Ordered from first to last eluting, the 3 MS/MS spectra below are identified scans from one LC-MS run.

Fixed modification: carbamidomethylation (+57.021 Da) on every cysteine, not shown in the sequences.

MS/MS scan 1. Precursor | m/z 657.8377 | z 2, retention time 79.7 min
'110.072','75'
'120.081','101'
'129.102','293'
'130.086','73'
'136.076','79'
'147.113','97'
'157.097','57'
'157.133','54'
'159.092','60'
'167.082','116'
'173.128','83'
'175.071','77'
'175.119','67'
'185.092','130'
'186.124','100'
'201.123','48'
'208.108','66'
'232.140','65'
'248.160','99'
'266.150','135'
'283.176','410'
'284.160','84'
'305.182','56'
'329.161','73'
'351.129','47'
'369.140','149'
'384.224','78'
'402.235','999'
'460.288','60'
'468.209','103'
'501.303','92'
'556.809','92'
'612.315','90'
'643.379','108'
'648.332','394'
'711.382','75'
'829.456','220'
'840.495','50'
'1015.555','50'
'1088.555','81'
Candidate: DSPSVWAAVPGKT
Confidence: firm
Mass error: -0.5 ppm
Bond coverage: 8 of 12
Neutral mass: 1313.661 Da
Annotated peaks:
- y4, 402.235
- PGK internal, 283.176
- y8, 829.456
- b4-H2O, 369.140
- PSV-H2O internal, 266.150
- SP internal, 185.092
- SP-H2O internal, 167.082
- y7, 643.379
- b5-H2O, 468.209
- GK internal, 186.124
- y2, 248.160
- y5, 501.303
- y11++, 556.809
- PSVWAA internal, 612.315
- PSV internal, 284.160
- y4-H2O, 384.224
- a2, 175.071
- WAA internal, 329.161
- Imm-W, 159.092
- SP-CO internal, 157.097
- y3, 305.182
- y10, 1015.555

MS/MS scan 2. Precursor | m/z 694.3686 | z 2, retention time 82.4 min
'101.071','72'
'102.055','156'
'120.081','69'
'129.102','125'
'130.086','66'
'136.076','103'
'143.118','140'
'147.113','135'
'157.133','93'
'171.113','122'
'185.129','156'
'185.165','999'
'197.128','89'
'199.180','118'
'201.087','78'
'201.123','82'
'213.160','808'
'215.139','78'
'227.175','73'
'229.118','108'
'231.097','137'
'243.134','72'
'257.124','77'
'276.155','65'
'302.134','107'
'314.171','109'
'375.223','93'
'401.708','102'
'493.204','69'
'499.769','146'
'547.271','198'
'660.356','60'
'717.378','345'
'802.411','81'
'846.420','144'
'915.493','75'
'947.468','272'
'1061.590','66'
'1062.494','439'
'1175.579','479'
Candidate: VLLDTEGLGDVEK
Confidence: firm
Mass error: -1.1 ppm
Bond coverage: 10 of 12
Neutral mass: 1386.723 Da
Annotated peaks:
- a2, 185.165
- b2, 213.160
- y11, 1175.579
- y10, 1062.494
- y7, 717.378
- y9, 947.468
- y5, 547.271
- Imm-E, 102.055
- y8, 846.420
- GL-CO internal, 143.118
- TE internal, 231.097
- y1, 147.113
- y1-H2O, 129.102
- GL internal, 171.113
- LL-CO internal, 199.180
- LD internal, 229.118
- y3, 375.223
- LD-CO internal, 201.123
- LL internal, 227.175
- y1-NH3, 130.086
- y2, 276.155
- y6, 660.356

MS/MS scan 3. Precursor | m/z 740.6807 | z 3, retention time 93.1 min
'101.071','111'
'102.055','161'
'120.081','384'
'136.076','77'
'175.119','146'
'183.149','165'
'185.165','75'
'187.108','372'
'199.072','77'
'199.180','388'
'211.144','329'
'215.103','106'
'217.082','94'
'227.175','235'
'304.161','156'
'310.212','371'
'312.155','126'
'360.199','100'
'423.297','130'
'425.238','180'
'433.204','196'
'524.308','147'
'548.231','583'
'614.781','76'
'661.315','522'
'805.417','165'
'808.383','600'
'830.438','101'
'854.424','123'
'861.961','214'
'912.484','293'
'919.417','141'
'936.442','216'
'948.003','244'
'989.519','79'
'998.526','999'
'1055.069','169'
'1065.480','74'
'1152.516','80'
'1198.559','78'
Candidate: DVPLVISDGGDSEQFIDEER
Confidence: firm
Mass error: -1.2 ppm
Bond coverage: 13 of 19
Neutral mass: 2219.020 Da
Annotated peaks:
- y6, 808.383
- y4, 548.231
- y5, 661.315
- Imm-F, 120.081
- a2, 187.108
- VPL internal, 310.212
- PL internal, 211.144
- y7, 936.442
- y3, 433.204
- b4, 425.238
- PL-CO internal, 183.149
- Imm-E, 102.055
- y2, 304.161
- b5, 524.308
- y1, 175.119
- y7-NH3, 919.417
- PLVI internal, 423.297
- b3, 312.155
- Imm-Q, 101.071
- b2, 215.103
- SE internal, 217.082
- y9, 1152.516
- SE-H2O internal, 199.072
- y8, 1065.480

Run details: The biological material was derived from Homo sapiens. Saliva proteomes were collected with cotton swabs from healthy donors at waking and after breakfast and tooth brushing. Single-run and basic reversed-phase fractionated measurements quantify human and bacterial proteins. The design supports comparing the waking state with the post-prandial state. Experimental condition: material: saliva; clinical group: healthy; fraction: 5. Fragmented by HCD.